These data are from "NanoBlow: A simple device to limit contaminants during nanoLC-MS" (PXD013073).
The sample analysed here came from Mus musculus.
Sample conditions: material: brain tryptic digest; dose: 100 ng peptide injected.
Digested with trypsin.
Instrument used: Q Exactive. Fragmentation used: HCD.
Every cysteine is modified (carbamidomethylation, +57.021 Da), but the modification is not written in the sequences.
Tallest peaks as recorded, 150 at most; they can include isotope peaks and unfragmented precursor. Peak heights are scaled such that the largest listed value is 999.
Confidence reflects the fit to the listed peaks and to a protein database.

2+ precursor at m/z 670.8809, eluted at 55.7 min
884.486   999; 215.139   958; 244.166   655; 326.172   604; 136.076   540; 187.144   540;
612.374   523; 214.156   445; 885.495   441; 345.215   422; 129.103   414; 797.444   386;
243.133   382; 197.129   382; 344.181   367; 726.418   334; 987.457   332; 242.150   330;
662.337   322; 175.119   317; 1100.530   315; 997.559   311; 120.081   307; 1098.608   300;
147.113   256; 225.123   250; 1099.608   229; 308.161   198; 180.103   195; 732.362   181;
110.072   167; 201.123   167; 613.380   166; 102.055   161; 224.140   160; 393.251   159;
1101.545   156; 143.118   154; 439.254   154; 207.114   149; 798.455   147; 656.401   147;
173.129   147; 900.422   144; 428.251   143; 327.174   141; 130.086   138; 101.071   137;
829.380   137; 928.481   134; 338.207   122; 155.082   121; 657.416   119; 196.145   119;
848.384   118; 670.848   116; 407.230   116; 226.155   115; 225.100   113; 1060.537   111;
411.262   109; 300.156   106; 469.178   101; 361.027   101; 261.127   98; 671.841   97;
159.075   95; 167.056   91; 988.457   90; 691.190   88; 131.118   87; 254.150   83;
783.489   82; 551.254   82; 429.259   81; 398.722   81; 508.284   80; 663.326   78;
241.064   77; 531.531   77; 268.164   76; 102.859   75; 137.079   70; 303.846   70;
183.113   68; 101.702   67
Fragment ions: 102.06 = a1, 129.10 = y1-H2O, 130.09 = y1-NH3, 147.11 = y1, 155.08 = int PG, 159.08 = int SA, 173.13 = int LS-CO, 183.11 = int LS-H2O, 201.12 = int LS, 215.14 = a2, 225.12 = b2-H2O, 226.16 = y2-H2O, 243.13 = b2, 244.17 = y2, 268.16 = int PGI, 326.17 = b3-H2O, 327.17 = b3-H2O 13C, 344.18 = b3, 345.22 = y3, 439.25 = b4-H2O, 612.37 = y6, 613.38 = y6 13C, 726.42 = y7, 797.44 = y8, 798.46 = y8 13C, 884.49 = y9, 885.50 = y9 13C, 997.56 = y10, 1098.61 = y11, 1099.61 = y11 13C
Candidate: ELTLSANPGITPK
Confidence: confident, 99%
Backbone bonds with an ion: 9 of 12 | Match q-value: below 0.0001 | Protein match: Leucine-rich repeat-containing protein 73 (Lrrc73, B2RWC4) | Position in protein: 148-160 | Species: Mus musculus | Order taken from the database: E1-L2, P8-I10
Probably co-isolated: QLLSASYEFQR/2 at m/z 671.35, with 175.12 = y1, 242.15 = b2, 829.38 = y6, 900.42 = y7, 987.46 = y8, 1100.53 = y9